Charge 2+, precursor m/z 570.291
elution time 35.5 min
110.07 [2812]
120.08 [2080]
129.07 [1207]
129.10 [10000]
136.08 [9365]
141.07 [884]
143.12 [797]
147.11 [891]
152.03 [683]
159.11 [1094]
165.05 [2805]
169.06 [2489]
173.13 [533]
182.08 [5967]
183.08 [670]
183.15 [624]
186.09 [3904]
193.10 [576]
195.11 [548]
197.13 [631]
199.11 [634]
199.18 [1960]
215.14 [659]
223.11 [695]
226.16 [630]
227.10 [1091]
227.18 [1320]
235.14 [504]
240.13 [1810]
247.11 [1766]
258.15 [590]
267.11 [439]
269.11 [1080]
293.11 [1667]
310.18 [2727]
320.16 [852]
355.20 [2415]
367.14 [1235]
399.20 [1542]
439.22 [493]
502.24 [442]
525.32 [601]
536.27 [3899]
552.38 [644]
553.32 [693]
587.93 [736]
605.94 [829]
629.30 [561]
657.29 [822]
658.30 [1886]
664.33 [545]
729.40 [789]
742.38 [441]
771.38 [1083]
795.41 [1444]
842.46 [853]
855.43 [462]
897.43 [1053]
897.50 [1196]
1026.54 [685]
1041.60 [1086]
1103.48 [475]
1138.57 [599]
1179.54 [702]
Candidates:
1. GQVGYVPEKY	secure, 99%
Modified residues: none
Formula: C53H78N12O16
Theoretical neutral mass: 1138.5659 Da
Share of listed intensity explained: 34%
Bond coverage: 6 of 9
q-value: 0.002
Protein match: F-BAR and double SH3 domains protein 2 (FCHSD2, O94868)
Position in protein: 515-524
Neutral mass: 1138.567 Da
Order not fixed by the main ion series: G1-Q2, G4-V6
Labelled peaks:
182.08  y1 +Y
310.18  y2 +K
439.22  y3 +E
536.27  y4 +P
855.43  y7 +GYV
186.09  b2 +GQ
169.06  b2-NH3
320.16  VGY internal
355.20  PEK internal
136.08  Imm-Y

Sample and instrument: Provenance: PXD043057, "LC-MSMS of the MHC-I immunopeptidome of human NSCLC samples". The sample comes from Homo sapiens. Sample conditions: material: lung tumor tissue; clinical group: non-small cell lung carcinoma; extract: MHC class I immunoprecipitation (W6/32), eluted peptides. There was no protease digestion in this experiment. The experiment used orbitrap as its mass spectrometer.